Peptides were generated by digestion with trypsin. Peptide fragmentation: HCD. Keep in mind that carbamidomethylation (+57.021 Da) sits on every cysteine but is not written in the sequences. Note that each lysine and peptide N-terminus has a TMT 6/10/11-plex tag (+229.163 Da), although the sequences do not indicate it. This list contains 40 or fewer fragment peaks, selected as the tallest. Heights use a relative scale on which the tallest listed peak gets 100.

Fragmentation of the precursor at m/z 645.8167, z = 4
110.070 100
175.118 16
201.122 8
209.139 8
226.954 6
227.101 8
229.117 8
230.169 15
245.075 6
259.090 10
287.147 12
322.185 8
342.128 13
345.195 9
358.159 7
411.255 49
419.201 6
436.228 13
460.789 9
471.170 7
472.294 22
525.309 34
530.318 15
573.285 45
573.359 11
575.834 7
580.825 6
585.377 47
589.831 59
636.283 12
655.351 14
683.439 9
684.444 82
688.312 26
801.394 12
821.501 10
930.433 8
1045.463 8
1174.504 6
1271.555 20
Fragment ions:
ion	m/z
y1 +R	175.118
y2 +F	322.185
y3 +N	436.228
y4 +H	573.285
y4^2	287.147
y5 +D	688.312
y6 +L	801.394
y7 +E	930.433
y8 +D	1045.463
y9 +E	1174.504
y10 +P	1271.555
y10^2	636.283
b2 +EL	472.294
b3 +L	585.377
b4 +V	684.444
b5 +H	821.501
b5^2	411.255
b6^2 +V	460.789
b7^2 +E	525.309
b8^2 +E	589.831
b9^2 +M	655.351
y3-17	419.201
b8-18^2	580.825
int. VE-28	201.122
int. PE	227.101
int. VE	229.117
int. ED	245.075
int. EE	259.090
int. PED	342.128
int. VEE	358.159
int. PEDE	471.170
Imm-H	110.070
cleaved tag	230.169
Peptide candidates:
1. ELLVHVEEMPEDELDHNFR [confident]
Theoretical neutral mass: 2579.2529 Da
Matched intensity: 92%
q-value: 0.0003